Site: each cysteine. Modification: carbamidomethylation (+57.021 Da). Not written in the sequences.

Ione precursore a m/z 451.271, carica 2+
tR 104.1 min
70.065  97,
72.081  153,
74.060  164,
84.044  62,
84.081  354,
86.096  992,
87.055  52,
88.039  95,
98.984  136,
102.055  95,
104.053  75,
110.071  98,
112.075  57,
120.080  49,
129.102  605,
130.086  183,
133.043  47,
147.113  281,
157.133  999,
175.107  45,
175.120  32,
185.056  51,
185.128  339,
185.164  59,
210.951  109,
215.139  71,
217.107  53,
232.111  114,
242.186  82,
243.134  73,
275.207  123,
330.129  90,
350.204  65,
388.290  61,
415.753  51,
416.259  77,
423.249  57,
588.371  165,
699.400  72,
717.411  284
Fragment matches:
ion	m/z
y1+	147.113
y2+	275.207
y3+	388.290
y5+	588.371
y6+	717.411
y7++	415.753
b2+	185.128
y1-H2O+	129.102
y1-NH3+	130.086
y6-H2O+	699.400
y6-H2O++	350.204
a2+	157.133
internal-LE-CO	215.139
internal-LK	242.186
internal-LE	243.134
internal-EAE	330.129
E-H2O immonium	84.044
K-NH3 immonium	84.081
L/I immonium	86.096
E immonium	102.055
Suggested sequence: ALEAELKK
Chance of being right: 99%
Next best: -
Mods: none; Formula: C40H72N10O13; Theoretical neutral mass: 900.5280 Da; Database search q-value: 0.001; Neutral mass: 900.527 Da; Residues whose order the peaks leave open: A4-E5

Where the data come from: Recorded for this sample: organism: Helicobacter pylori. Proteins were proteolysed with trypsin.